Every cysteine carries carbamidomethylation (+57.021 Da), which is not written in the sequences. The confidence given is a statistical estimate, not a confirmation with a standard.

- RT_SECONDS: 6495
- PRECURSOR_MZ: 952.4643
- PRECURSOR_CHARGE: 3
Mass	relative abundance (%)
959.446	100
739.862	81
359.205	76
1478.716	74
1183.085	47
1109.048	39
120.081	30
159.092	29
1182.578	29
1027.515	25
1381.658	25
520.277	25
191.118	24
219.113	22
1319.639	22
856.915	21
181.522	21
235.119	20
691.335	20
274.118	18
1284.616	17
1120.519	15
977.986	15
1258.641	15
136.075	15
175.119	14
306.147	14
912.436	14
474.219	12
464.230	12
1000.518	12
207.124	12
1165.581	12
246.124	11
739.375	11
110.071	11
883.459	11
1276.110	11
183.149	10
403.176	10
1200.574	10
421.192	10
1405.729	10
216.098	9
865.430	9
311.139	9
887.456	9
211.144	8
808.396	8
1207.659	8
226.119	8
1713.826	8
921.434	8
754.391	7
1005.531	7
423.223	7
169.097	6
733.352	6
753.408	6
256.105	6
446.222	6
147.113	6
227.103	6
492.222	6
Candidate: AFSWFYVLEPHPPPIDPETSADPSR
Match probability: 99%
Other possibilities: none
Modified residues: none | Backbone bonds with an ion: 16 of 24 | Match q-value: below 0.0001
Peak labels: 175.119 is y1, 359.205 is y3, 733.352 is y7, 959.446 is y9, 1284.616 is y12, 1381.658 is y13, 691.335 is y13(2+), 1478.716 is y14, 739.862 is y14(2+), 808.396 is y15(2+), 856.915 is y16(2+), 921.434 is y17(2+), 977.986 is y18(2+), 1027.515 is y19(2+), 1109.048 is y20(2+), 1182.578 is y21(2+), 219.113 is b2, 306.147 is b3, 492.222 is b4, 912.436 is y17-H2O(2+), 474.219 is b4-H2O, 191.118 is a2, 464.230 is a4, 183.149 is internal PI-CO, 207.124 is internal PH-CO, 211.144 is internal PI, 227.103 is internal EP, 235.119 is internal PH, 246.124 is internal SW-CO, 274.118 is internal SW, 311.139 is internal FY, 403.176 is internal FSW-H2O, 421.192 is internal FSW, 423.223 is internal PPID, 520.277 is internal PPPID, 110.071 is immonium H, 120.081 is immonium F, 136.075 is immonium Y, 159.092 is immonium W, 1183.085 is y21(2+) iso1

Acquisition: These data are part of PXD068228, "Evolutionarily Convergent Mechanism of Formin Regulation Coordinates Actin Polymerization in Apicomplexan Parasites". This sample is of Toxoplasma gondii ME49 origin. Sample conditions: strain: ME49; extract: in-gel tryptic digest. Enzyme: trypsin. Instrument used: Orbitrap Eclipse.